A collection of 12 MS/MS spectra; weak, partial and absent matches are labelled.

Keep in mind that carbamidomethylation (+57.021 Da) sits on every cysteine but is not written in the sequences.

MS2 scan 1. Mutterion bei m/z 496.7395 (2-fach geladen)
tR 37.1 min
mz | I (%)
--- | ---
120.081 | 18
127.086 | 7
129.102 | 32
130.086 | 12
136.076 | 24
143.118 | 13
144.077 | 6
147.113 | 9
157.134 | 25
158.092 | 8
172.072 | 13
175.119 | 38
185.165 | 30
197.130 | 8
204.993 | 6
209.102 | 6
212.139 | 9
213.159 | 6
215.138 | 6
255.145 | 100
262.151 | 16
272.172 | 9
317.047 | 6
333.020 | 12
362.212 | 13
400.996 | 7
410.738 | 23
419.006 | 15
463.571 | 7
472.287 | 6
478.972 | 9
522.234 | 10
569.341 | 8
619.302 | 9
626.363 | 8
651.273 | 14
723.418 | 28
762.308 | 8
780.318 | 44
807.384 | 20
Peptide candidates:
1) VLEEMESR (confidence 85%)
2) none of these (confidence 15%)
Stretches of unproven order: V1-L2, M5-E6
Peak labels: y1-NH3 (158.092), y1 (175.119), a2 (185.165), b2 (213.159), y2 (262.151), y4 (522.234), y5 (651.273), y6-H2O (762.308), y6 (780.318)

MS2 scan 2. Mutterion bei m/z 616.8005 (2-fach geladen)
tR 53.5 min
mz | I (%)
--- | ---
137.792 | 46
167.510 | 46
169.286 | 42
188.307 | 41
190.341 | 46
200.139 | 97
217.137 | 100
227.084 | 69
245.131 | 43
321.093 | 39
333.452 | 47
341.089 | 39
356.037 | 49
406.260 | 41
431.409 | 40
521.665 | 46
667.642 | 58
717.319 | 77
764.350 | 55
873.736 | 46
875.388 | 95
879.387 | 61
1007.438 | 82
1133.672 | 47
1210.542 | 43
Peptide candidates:
1) MLLSAPSENDR (confidence 80%)
2) none of these (confidence 20%)
Peak labels: a2 (217.137), b2 (245.131), y6 (717.319), y8 (875.388)

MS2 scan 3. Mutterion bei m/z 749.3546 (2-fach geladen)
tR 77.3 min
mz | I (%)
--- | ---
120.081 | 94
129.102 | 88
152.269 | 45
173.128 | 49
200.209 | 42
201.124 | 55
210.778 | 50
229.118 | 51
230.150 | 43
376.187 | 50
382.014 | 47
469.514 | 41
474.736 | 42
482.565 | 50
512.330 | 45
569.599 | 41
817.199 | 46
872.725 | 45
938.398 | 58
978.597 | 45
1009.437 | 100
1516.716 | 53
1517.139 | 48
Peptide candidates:
1) DIFLASASCDGSVR (confidence 90%)
Stretches of unproven order: D1-I2, S6-R14
Peak labels: immonium F (120.081), a2 (201.124), b2 (229.118), b3 (376.187), y9 (938.398), y10 (1009.437)

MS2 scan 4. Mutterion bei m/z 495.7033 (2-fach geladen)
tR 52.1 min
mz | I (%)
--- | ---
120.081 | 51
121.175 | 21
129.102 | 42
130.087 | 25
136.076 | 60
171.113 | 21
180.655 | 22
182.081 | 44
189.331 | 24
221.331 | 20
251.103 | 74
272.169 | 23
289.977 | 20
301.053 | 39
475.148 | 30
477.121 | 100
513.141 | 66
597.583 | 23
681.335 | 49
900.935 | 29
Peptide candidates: not identified

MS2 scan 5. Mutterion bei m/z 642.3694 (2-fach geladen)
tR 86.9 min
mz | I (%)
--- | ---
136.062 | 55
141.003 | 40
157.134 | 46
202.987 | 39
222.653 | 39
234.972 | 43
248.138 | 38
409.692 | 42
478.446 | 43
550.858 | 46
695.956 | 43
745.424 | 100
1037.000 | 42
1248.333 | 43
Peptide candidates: unidentified

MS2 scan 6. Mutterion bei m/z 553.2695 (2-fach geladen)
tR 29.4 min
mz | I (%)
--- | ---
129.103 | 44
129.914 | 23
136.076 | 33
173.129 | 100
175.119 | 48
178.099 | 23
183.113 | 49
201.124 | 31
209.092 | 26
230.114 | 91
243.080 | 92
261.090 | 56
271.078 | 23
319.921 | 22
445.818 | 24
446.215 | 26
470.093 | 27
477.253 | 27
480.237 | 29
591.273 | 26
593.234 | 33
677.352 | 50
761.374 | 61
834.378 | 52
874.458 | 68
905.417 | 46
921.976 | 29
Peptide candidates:
1) VTALQEECR (confidence 80%)
2) none of these (confidence 20%)
Peak labels: a2 (173.129), y1 (175.119), b2-H2O (183.113), b2 (201.124), y4 (593.234), y6 (834.378), y7 (905.417)

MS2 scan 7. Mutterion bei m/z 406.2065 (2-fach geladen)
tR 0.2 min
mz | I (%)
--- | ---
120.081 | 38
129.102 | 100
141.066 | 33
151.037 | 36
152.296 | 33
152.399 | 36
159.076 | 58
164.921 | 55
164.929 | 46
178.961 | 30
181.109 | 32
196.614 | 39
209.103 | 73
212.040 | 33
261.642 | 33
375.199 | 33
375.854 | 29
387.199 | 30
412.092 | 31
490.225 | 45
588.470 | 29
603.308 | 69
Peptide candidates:
1) AHLDEAR (confidence 60%)
2) none of these (confidence 40%)
Peak labels: a2 (181.109), b2 (209.103), y3 (375.199), y4 (490.225), y5 (603.308)

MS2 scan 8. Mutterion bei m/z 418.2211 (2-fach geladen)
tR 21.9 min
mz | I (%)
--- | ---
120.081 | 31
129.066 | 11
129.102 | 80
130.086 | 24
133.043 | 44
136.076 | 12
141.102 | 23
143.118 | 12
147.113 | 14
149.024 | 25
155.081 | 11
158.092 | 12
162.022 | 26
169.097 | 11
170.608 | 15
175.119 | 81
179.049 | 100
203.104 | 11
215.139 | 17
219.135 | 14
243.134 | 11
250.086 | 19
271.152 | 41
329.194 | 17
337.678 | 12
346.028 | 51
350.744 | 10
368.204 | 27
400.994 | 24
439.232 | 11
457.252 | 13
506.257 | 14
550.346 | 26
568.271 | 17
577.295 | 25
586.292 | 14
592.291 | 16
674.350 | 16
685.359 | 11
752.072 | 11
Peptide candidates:
1) KLAVSSAC (confidence 40%)
2) none of these (confidence 60%)
Peak labels: immonium C(cam) (133.043), y1 (179.049), y2 (250.086), b7 2+ (329.194)

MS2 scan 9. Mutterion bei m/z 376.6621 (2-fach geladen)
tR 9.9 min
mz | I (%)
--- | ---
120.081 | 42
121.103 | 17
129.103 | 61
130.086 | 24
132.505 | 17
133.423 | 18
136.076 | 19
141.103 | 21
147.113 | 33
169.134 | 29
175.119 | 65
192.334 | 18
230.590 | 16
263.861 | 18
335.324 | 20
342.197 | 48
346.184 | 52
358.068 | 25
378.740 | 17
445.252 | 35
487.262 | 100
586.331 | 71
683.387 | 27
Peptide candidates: none found

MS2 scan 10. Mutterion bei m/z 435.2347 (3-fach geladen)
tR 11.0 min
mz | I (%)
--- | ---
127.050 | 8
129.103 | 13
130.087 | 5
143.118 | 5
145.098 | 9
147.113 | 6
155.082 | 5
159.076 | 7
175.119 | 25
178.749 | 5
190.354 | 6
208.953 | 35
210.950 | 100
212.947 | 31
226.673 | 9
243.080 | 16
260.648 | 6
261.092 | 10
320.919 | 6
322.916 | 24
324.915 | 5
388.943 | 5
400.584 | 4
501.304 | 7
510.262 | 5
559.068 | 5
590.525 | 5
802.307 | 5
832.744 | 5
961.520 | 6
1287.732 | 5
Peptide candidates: unassigned

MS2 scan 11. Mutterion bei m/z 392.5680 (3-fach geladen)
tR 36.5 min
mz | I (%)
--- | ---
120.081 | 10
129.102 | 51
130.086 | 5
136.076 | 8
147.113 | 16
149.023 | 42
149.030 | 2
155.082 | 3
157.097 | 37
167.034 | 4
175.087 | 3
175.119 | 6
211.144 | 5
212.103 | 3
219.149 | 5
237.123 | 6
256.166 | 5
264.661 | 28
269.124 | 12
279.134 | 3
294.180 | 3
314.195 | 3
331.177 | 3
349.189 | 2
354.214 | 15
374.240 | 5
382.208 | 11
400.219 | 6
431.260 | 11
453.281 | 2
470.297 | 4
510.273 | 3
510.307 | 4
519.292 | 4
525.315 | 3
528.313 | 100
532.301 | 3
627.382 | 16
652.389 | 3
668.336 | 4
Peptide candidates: not identified

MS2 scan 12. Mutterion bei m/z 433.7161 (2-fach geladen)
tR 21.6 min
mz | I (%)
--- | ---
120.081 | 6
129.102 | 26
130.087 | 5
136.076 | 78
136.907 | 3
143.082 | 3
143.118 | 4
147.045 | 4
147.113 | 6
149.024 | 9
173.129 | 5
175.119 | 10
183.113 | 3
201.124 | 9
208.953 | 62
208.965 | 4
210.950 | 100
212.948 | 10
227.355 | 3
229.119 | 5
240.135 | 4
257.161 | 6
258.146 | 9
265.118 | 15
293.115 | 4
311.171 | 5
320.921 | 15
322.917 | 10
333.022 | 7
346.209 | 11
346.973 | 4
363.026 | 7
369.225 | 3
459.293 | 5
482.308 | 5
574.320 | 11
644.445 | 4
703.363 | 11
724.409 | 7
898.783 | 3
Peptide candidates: no confident match

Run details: In terms of species, the sample is from Homo sapiens. Experimental condition: strain: LNCaP; material: nuclear lysate. For digestion, trypsin was used. Fragmentation was carried out by HCD, with Orbitrap Exploris 480 as the instrument.